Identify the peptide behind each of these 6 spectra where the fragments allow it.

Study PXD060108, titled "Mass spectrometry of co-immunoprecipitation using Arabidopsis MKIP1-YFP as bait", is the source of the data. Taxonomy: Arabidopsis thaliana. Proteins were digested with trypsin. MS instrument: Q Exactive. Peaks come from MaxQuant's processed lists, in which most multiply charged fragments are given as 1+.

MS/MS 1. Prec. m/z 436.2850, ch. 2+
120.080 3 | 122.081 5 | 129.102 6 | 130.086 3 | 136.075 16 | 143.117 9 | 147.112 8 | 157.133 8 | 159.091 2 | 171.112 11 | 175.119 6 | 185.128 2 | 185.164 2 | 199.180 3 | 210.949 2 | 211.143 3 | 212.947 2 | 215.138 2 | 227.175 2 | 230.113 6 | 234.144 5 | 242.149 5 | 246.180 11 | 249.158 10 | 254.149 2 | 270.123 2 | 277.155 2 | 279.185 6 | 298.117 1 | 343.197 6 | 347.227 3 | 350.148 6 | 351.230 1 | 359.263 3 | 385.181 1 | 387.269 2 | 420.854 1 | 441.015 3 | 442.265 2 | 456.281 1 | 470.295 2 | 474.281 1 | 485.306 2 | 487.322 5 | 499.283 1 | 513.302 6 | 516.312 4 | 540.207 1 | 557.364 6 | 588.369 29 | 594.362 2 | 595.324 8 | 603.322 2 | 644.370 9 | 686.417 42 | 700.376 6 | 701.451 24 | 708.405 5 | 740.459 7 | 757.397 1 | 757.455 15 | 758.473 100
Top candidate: LGLTQLVK (confidence 0.99)
Peak labels: y1 (147.112); y2 (246.180); y3 (359.263); y4 (487.322); y5 (588.369); y6 (701.451); y6++ (351.230); y7 (758.473); b2 (171.112); b5 (513.302); y1-H2O (129.102); y1-NH3 (130.086); y4-NH3 (470.295); y7-H2O (740.459); a2 (143.117); a5 (485.306); LT internal (215.138); TQ internal (230.113); QL internal (242.149); LTQ internal (343.197); TQLV internal (442.265); LTQL internal (456.281)

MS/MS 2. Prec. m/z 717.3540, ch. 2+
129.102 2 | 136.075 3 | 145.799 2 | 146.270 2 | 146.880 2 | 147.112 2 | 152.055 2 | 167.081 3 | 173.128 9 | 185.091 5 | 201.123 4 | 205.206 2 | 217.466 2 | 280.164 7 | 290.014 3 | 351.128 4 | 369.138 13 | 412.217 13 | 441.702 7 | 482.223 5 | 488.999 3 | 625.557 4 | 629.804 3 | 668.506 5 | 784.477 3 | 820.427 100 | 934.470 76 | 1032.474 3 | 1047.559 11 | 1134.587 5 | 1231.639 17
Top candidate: DSPSINPVSYAQR (confidence 0.90)
Peak labels: y7 (820.427); y8 (934.470); y9 (1047.559); y10 (1134.587); y11 (1231.639); b4-H2O (369.138); b5-H2O (482.223); SP-H2O internal (167.081); SI-CO internal (173.128); SP internal (185.091); SI internal (201.123); PSIN internal (412.217); imm. Y (136.075)

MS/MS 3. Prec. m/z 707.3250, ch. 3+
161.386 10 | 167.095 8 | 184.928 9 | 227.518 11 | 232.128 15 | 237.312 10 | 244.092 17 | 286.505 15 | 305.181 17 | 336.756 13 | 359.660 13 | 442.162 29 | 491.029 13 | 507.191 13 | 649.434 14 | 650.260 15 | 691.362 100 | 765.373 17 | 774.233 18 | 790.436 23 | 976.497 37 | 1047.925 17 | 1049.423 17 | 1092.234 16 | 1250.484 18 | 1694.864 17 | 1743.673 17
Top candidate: ENQADEQDTLGEVGLTDTGK (confidence 0.90)
Peak labels: y3 (305.181); y7 (691.362); y8 (790.436); y10 (976.497); b2 (244.092)

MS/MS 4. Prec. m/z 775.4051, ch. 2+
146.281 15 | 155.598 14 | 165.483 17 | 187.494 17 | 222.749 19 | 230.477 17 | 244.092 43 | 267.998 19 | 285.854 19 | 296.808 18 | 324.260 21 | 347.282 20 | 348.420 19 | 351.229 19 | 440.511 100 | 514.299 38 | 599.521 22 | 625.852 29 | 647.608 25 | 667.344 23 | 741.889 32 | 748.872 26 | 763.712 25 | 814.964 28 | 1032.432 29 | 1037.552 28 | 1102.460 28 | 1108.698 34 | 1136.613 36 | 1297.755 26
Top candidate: DQAVVGFVGYPNVGK (confidence 0.90)
Peak labels: y5 (514.299); y10 (1037.552); y11 (1136.613); b2 (244.092)

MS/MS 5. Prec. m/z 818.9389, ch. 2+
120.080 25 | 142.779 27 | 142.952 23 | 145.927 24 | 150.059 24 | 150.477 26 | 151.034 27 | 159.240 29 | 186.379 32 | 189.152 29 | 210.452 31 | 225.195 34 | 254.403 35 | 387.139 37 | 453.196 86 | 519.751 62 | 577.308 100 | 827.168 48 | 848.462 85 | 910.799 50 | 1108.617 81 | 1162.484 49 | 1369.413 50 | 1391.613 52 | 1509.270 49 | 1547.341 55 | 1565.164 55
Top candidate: SVVNEFLSAIPASFR (confidence 0.60)
Peak labels: y5 (577.308); y8 (848.462); y10 (1108.617); imm. F (120.080)

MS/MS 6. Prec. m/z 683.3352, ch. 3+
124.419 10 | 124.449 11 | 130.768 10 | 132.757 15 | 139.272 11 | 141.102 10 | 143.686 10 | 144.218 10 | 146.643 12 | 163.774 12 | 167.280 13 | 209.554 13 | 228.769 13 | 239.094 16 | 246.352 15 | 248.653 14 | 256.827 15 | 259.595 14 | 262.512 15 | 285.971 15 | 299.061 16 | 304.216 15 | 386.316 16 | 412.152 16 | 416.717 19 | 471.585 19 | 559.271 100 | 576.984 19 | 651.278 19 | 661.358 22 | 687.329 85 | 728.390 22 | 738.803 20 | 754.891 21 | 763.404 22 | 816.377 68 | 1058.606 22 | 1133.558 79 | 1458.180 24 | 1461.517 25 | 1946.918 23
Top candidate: RYEIVNGATEVEGAPEDAK (confidence 0.90)
Peak labels: y5 (559.271); y7 (687.329); y8 (816.377); b5 (661.358); b7++ (416.717); b10 (1133.558)